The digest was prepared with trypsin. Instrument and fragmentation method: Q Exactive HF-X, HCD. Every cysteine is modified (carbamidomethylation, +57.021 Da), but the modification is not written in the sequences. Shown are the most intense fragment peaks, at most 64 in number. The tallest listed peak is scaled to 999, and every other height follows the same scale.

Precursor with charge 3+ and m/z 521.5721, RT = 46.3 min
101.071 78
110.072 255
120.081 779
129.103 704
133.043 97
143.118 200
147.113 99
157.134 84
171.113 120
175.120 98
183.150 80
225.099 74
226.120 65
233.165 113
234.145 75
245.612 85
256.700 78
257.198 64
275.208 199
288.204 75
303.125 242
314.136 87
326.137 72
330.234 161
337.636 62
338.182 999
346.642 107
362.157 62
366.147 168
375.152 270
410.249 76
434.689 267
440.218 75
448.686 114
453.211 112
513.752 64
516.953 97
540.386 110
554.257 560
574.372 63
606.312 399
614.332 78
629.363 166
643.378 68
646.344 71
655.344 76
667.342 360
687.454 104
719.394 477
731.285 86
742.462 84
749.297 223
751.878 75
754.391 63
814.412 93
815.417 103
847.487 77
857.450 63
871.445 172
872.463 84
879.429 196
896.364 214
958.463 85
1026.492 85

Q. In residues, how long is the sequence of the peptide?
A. A total of 13 residues.

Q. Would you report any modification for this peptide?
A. No.

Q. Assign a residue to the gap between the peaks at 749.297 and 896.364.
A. The residue mass of phenylalanine (F) is 147.068, which matches the gap of 147.067.

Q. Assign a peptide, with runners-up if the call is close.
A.
- HSHQDSGFITDYR (confident, 99%)

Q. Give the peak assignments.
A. 338.182 = y2; 120.081 = imm. F; 554.257 = y4; 667.342 = y5; 375.152 = b7^2+; 110.072 = imm. H; 303.125 = b5^2+; 749.297 = b7; 896.364 = b8; 366.147 = b7-H2O^2+; 448.686 = b8^2+; 453.211 = y3; 346.642 = b6^2+; 175.120 = y1; 814.412 = y6; 731.285 = b7-H2O; 958.463 = y8; 245.612 = b4^2+; 101.071 = imm. Q; 225.099 = b2; 362.157 = b3; 337.636 = b6-H2O^2+

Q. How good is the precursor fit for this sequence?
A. The m/z calculates to 521.5709, so the error is +2.2 ppm.

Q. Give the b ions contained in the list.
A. b2, b3, b4, b5, b6, b7 and b8.